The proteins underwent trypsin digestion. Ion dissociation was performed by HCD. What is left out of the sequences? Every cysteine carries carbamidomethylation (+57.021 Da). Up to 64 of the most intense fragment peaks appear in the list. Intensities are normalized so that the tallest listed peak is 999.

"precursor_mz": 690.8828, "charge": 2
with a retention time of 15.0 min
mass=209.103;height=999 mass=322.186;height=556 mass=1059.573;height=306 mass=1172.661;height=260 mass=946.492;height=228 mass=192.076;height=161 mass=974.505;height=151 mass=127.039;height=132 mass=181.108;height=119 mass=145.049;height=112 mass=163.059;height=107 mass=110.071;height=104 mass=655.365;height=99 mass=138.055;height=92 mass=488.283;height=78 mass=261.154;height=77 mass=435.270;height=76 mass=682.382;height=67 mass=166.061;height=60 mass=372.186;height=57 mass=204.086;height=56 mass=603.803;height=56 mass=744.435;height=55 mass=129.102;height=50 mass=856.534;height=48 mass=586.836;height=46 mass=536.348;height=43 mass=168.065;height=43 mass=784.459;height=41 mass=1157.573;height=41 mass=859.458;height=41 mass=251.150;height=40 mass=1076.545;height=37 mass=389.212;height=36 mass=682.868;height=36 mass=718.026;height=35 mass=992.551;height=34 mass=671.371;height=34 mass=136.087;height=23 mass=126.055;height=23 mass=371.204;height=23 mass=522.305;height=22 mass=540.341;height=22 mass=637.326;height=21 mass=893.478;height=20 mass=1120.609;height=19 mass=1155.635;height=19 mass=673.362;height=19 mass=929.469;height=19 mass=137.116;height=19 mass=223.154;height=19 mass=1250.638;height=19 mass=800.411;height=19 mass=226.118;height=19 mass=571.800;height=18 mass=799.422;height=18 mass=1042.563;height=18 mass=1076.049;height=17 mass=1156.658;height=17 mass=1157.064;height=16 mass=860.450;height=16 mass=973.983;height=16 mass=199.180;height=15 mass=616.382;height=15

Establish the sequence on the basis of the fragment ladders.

The precursor at m/z 690.8828 with charge 2+ has a neutral mass of 1379.751 Da.

y ions in order from the C-terminus, measured from water plus a proton (19.018):
y2 261.154: +242.136 = a gap, perhaps E + L/I, or K + N
y3 389.212: +128.058 = Q
y4 488.283: +99.071 = V
y5 616.382: +128.099 = K
y6 744.435: +128.053 = Q
y7 859.458: +115.023 = D
y8 946.492: +87.034 = S
y9 1059.573: +113.081 = L/I
y10 1172.661: +113.088 = L/I
Gap between the last y ion and the whole peptide (MH+): 208.10 = a gap, perhaps A + H

Stepping through the b ions from the N-terminus, beginning from a proton (1.007):
b2 209.103: +208.096 = a gap, perhaps A + H
b3 322.186: +113.083 = L/I
b4 435.270: +113.084 = L/I
b5 522.305: +87.035 = S
b6 637.326: +115.021 = D
b8 893.478: +256.152 = a gap, perhaps K + Q
b9 992.551: +99.073 = V
b10 1120.609: +128.058 = Q
Remaining mass between the last b ion and MH+ - H2O: 242.14 = a gap, perhaps E + L/I, or K + N

Partial sequence: (208.096 Da)LLSDQKVQ(242.136 Da). L is written for L/I.

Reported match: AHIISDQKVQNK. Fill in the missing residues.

208.096 Da is AH, whose residues add up to 208.096.
242.136 Da is NK, whose residues add up to 242.138.
Its calculated mass is 1379.752 Da, and the precursor gives 1379.751.

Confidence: confident
Peaks accounted for: 110.071 (Imm-H) | 129.102 (y1-H2O) | 181.108 (a2) | 209.103 (b2) | 223.154 (int(HI-CO)) | 251.150 (int(HI)) | 261.154 (y2) | 322.186 (b3) | 371.204 (y3-H2O) | 372.186 (y3-NH3) | 389.212 (y3) | 435.270 (b4) | 488.283 (y4) | 522.305 (b5) | 586.836 (y10(2+)) | 616.382 (y5) | 637.326 (b6) | 655.365 (y11(2+)) | 744.435 (y6) | 859.458 (y7) | 893.478 (b8) | 929.469 (y8-NH3) | 946.492 (y8) | 992.551 (b9) | 1042.563 (y9-NH3) | 1059.573 (y9) | 1120.609 (b10) | 1155.635 (y10-NH3) | 1172.661 (y10)